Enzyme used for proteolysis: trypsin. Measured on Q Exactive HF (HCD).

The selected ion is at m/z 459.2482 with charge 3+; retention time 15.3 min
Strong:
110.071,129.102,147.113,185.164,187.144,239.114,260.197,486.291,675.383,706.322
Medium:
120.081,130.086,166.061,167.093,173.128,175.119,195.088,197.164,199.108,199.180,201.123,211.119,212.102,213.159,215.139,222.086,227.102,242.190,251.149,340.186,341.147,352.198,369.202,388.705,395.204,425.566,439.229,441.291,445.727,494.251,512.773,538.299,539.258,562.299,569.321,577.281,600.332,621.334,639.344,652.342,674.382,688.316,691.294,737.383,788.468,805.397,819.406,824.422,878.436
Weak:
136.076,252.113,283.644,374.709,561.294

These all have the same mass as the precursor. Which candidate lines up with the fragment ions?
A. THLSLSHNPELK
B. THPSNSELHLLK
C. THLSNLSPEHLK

A

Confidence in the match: near certain
What each peak is:
110.071	H immonium
129.102	y1-H2O+
130.086	y1-NH3+
147.113	y1+
173.128	int LS-CO
199.108	int PE-CO
201.123	int LS
211.119	a2+
212.102	int NP
227.102	int PE
239.114	b2+
251.149	int HL
260.197	y2+
340.186	int PEL
341.147	int NPE
352.198	b3+
369.202	y6++
388.705	b7++
425.566	y11+++
439.229	b4+
445.727	b8++
486.291	y4+
494.251	b9++
512.773	y9++
569.321	y10++
600.332	y5+
621.334	b6-H2O+
639.344	b6+
737.383	y6+
824.422	y7+